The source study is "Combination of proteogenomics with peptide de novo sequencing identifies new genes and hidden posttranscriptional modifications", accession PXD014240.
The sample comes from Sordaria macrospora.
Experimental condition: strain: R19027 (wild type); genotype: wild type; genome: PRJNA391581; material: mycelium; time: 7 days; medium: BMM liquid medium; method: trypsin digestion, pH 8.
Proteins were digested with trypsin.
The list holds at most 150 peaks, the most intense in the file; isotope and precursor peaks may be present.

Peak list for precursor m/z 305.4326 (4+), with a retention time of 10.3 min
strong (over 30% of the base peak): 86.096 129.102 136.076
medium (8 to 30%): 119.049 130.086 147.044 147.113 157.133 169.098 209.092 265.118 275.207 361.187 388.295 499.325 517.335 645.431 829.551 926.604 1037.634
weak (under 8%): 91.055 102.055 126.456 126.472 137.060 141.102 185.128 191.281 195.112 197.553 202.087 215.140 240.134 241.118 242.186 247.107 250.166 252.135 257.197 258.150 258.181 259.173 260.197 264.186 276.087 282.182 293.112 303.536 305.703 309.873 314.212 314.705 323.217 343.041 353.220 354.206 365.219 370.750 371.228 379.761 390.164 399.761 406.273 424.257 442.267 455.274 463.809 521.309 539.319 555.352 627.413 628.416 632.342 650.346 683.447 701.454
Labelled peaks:
  147.113 y1
  275.207 y2
  388.295 y3
  517.335 y4
  259.173 y4^2
  645.431 y5
  323.217 y5^2
  379.761 y6^2
  829.551 y7
  926.604 y8
  463.809 y8^2
  293.112 b2
  390.164 b3
  129.102 y1-18
  130.086 y1-17
  257.197 y2-18
  258.181 y2-17
  499.325 y4-18
  250.166 y4-18^2
  627.413 y5-18
  314.212 y5-18^2
  314.705 y5-17^2
  406.273 y7-18^2
  1037.634 y9-18
  265.118 a2
  141.102 internal PA-28
  157.133 internal AI-28
  169.098 internal PA
  185.128 internal AI
  242.186 internal IK
  282.182 internal PAI
  353.220 internal IKE-18
  371.228 internal IKE
  442.267 internal AIKE
  539.319 internal PAIKE
  86.096 L/I immonium
  102.055 E immonium
  136.076 Y immonium
  628.416 y5-18 M+1
Proposed peptide: YEPAIKEIKK
ID confidence: 99%
Error: -0.6 ppm
Bond coverage: 8 of 9
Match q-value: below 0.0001
Protein's organism: Sordaria macrospora
Observed mass: 1217.701 Da